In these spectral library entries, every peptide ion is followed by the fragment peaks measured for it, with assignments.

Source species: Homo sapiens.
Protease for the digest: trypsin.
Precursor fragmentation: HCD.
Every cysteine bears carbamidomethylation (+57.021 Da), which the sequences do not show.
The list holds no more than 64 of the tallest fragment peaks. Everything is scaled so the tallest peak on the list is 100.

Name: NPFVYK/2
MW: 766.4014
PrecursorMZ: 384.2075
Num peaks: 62
111.04 1
120.08 13 imm F
129.10 29 y1-H2O
130.07 2
130.09 14 y1-NH3
136.08 22 imm Y
136.49 1
141.09 2
147.11 36 y1
159.00 1
167.06 3
167.08 2
175.12 2
184.11 8 a2
195.08 4 b2-NH3
212.10 4 b2
213.99 3
217.13 9
219.15 4
221.09 2
225.04 10
227.12 13
235.14 8
237.99 2
239.09 11
245.13 13
247.14 8
255.02 3
255.09 4
255.11 73
255.14 3
263.14 3
281.98 3
283.11 34
289.03 2
292.17 4 y2-H2O
295.10 3
299.06 3
305.99 2
310.18 64 y2
325.12 18
327.19 51 y5²⁺
342.14 4 b3-NH3
344.20 14 internal-PFV
345.69 2
346.18 31
349.15 45
359.17 4 b3
366.69 2
367.18 100
382.18 3
409.24 68 y3
424.19 9
437.83 2
479.26 2
507.26 2 internal-PFVY
550.97 2
556.31 30 y4
559.26 4
587.25 4
605.26 7
653.36 15 y5
Est. probability: 0.98